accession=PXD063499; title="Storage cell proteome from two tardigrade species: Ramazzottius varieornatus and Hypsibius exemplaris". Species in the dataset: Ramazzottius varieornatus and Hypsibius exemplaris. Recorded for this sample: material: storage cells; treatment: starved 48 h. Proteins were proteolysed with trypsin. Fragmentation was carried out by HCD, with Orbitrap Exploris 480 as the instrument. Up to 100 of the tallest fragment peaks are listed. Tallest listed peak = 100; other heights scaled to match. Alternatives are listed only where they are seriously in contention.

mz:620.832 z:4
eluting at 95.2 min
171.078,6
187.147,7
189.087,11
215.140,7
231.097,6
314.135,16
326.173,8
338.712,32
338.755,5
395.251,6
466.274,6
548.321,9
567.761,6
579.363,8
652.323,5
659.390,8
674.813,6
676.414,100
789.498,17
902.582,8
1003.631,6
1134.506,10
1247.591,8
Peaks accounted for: y(3) +YRK at 466.274, y(4) +L at 579.363, y(5) +P at 676.414, y(5)^2 at 338.712, y(6) +L at 789.498, y(6)^2 at 395.251, y(7) +L at 902.582, y(8) +T at 1003.631, b(2) +ST at 189.087, b(10) at 1134.506, b(10)^2 at 567.761, b(11) +I at 1247.591, b(12)^2 +T at 674.813, y(5)-NH3 at 659.390, b(2)-H2O at 171.078, int(IT) at 215.140, int(TE) at 231.097
Potential peptides:
#1 STEM[Oxidation]VARDVEITETLLPLYRK (very strong)
Mods: oxidation on M4
Explained intensity: 83%
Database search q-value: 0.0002
Source protein: Vitellogenin (RvY_01073-1, A0A1D1UL42)
Precursor neutral mass: 2479.299 Da
Order taken from the database: S1-T2, E3-E10, Y19-K21